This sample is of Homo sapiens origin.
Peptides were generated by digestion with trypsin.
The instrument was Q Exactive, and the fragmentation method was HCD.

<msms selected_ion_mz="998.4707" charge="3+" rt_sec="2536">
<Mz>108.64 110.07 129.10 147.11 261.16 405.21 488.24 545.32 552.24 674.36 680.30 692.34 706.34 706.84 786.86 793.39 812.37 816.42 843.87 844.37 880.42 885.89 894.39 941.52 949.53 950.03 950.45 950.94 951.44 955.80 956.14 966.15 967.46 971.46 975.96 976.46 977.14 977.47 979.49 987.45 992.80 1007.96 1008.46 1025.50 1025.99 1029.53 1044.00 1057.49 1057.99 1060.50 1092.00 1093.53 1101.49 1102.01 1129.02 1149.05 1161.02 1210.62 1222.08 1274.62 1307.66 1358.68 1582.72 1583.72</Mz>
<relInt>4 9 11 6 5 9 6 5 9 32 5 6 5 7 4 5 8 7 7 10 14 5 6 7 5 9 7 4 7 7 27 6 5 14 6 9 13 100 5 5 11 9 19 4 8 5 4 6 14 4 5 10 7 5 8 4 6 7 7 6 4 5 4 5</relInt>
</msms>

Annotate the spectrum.
674.36 (b5), 1008.46 (b17²⁺ M+1), 880.42 (y8), 977.14 (prec-CH4SO³⁺), 992.80 (prec-NH3³⁺), 129.10 (y1-H2O), 844.37 (b14²⁺ M+1), 1093.53 (y10), 1007.96 (b17²⁺), 110.07 (imm H), 405.21 (y4), 552.24 (y5), 843.87 (b14²⁺), 706.84 (b12²⁺ M+1), 1210.62 (b11-CH4SO), 941.52 (b8), 951.44 (b16²⁺ M+1), 816.42 (y8-CH4SO), 147.11 (y1), 1274.62 (b11), 894.39 (b15²⁺), 488.24 (y5-CH4SO), 1057.49 (b18²⁺), 680.30 (y6), 979.49 (y9), 793.39 (y7), 261.16 (y2), 1029.53 (y10-CH4SO), 706.34 (b12²⁺), 1092.00 (b19-H2O²⁺), 1583.72 (y14 M+1), 545.32 (b4), 1582.72 (y14), 1149.05 (b20-NH3²⁺), 950.94 (b16²⁺), 1307.66 (y12)

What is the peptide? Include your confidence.
RQIFEPGLGM(ox)EHC(cam)DTLNVSLQM(ox)GSNK
Reliability: 0.99

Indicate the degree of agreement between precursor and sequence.
The theoretical value, m/z 998.4686, yields a relative error of +2.1 ppm.

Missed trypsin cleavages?
Missed cleavages: 1; C-terminal to R1.

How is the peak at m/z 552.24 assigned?
Peak m/z 552.24 -> y5: the last 5 residues (MGSNK), charge 1+.